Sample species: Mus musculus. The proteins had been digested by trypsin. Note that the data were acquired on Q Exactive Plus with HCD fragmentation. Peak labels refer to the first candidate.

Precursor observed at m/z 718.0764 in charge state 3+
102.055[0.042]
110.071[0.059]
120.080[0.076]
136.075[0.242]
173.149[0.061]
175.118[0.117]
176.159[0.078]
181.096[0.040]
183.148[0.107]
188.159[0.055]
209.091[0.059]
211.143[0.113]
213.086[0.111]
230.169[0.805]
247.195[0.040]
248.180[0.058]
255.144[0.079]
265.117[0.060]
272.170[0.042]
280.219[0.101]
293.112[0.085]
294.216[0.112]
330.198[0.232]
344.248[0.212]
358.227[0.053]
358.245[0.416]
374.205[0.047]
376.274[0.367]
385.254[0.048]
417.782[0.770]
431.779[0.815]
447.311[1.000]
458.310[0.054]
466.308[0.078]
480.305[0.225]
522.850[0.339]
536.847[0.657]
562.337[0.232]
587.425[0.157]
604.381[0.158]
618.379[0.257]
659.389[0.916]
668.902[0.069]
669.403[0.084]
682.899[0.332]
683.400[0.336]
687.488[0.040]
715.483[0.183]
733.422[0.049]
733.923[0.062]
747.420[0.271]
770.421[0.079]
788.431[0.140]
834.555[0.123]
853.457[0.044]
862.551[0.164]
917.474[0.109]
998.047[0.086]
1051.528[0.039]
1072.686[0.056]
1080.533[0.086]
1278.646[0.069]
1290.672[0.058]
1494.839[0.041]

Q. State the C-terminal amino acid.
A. K, lysine.

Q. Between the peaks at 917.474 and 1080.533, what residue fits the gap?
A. A difference of 163.059 is observed; it matches tyrosine (Y), residue mass 163.063.

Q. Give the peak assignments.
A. 102.055 -> imm E, 120.080 -> imm F, 136.075 -> imm Y, 183.148 -> int PL-CO, 211.143 -> int PL, 213.086 -> int PD, 230.169 -> cleaved tag, 265.117 -> int YE-CO, 293.112 -> int YE, 294.216 -> b1^2, 330.198 -> y4^2, 358.245 -> b2^2, 374.205 -> int PLY, 376.274 -> y1, 431.779 -> b3^2, 447.311 -> y2, 480.305 -> b4^2, 536.847 -> b5^2, 562.337 -> y3, 587.425 -> b1, 618.379 -> b6^2, 659.389 -> y4, 682.899 -> b7^2, 683.400 -> b7^2+i, 687.488 -> a2, 715.483 -> b2, 747.420 -> b8^2, 770.421 -> y5-H2O, 788.431 -> y5, 834.555 -> a3, 853.457 -> b10^2, 862.551 -> b3, 917.474 -> y6, 1072.686 -> b5, 1080.533 -> y7, 1290.672 -> y9

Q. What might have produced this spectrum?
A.
1. (+229.16)-K(+229.16)QFPLYEEPDAK(+229.16) - high

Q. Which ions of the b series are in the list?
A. b1, b2, b3, b4, b5, b6, b7, b8 and b10.